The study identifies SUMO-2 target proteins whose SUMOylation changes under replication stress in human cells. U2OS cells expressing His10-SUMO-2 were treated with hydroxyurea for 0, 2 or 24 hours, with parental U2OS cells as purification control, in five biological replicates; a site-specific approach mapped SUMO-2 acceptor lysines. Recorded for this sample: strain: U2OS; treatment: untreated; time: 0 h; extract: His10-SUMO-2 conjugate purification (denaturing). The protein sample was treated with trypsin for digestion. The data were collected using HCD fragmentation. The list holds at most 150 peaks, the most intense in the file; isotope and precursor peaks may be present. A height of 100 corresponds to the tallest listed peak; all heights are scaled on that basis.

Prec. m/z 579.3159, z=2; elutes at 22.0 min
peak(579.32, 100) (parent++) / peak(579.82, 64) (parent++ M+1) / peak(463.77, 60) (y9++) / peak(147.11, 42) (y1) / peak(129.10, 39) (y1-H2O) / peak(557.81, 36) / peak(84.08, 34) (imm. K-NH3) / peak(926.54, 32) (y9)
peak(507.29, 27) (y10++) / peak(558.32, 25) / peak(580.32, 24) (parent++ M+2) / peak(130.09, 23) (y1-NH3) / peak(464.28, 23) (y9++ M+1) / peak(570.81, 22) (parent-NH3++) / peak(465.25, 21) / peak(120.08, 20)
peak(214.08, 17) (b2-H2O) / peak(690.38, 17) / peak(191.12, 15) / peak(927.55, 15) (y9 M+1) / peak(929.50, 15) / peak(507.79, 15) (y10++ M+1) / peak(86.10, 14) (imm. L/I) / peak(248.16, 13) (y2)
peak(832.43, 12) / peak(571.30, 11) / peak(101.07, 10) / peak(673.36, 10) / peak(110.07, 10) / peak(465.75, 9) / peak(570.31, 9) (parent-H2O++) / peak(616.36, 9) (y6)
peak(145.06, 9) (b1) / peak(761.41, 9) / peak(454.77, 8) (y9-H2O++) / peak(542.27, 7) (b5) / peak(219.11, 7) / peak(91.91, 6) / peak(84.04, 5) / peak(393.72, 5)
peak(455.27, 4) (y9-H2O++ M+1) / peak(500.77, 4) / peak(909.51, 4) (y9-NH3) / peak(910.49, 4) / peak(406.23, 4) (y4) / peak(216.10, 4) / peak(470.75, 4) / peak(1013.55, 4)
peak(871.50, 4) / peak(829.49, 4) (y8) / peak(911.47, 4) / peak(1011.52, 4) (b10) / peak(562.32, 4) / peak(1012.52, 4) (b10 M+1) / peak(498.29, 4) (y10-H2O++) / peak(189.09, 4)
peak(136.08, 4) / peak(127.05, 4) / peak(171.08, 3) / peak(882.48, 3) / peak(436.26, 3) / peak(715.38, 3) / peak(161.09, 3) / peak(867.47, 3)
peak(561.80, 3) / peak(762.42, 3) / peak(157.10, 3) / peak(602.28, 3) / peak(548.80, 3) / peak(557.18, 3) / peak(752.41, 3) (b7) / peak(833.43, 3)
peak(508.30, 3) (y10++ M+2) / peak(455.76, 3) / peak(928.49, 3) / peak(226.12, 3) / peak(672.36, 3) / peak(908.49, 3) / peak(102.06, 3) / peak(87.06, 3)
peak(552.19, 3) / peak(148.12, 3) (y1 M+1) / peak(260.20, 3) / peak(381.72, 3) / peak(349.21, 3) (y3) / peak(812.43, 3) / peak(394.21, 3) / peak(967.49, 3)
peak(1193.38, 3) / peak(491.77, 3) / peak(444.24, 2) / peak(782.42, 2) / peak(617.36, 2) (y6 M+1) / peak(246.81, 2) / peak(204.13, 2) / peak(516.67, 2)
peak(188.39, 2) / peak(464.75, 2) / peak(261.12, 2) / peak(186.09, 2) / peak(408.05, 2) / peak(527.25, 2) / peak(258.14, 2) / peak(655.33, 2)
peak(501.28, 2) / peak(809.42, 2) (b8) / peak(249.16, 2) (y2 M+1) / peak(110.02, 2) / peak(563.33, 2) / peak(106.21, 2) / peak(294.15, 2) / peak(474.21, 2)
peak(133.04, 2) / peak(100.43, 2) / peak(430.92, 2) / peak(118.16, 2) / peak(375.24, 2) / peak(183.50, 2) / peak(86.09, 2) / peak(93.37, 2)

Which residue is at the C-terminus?
K = lysine.

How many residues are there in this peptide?
It contains 11 residues.

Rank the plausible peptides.
[Carbamyl]-TSPGRPLGTTK
Estimated probability: 99%
Could also be: none found

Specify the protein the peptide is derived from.
UPF0461 protein C5orf24 (C5orf24, Q7Z6I8), residues 120 to 130.

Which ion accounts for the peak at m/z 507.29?
m/z 507.29: y10++, the last 10 residues (SPGRPLGTTK), charge 2+.

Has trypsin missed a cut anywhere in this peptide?
It has none.